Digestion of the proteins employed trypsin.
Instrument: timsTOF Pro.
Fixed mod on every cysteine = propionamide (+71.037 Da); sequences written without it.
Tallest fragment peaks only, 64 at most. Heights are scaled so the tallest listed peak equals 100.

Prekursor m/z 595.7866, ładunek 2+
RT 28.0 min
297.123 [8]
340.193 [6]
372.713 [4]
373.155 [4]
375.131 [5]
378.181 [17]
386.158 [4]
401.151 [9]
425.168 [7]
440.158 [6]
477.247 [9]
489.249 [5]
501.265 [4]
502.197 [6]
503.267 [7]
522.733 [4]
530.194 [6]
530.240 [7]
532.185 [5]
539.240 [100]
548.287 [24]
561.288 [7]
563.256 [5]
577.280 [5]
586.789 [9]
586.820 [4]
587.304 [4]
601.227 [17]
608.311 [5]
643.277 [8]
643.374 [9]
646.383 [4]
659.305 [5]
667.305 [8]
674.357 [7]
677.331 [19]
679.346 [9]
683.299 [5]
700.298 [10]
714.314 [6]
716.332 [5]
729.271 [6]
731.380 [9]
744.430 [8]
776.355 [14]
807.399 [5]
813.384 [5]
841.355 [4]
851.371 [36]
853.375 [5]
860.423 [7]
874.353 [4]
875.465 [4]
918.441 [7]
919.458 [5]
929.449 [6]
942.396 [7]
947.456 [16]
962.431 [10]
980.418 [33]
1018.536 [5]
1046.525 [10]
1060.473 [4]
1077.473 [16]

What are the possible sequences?
LPECEAVCGK (firm)

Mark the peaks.
539.240 y9(2+) | 851.371 y7 | 980.418 y8 | 548.287 y5 | 677.331 y6 | 378.181 y3 | 601.227 int. PECEA | 1077.473 y9 | 700.298 int. PECEAV | 401.151 int. PEC | 477.247 y4 | 643.277 b5 | 530.240 y9-H2O(2+) | 714.314 b6 | 530.194 int. PECE | 813.384 b7 | 375.131 int. CEA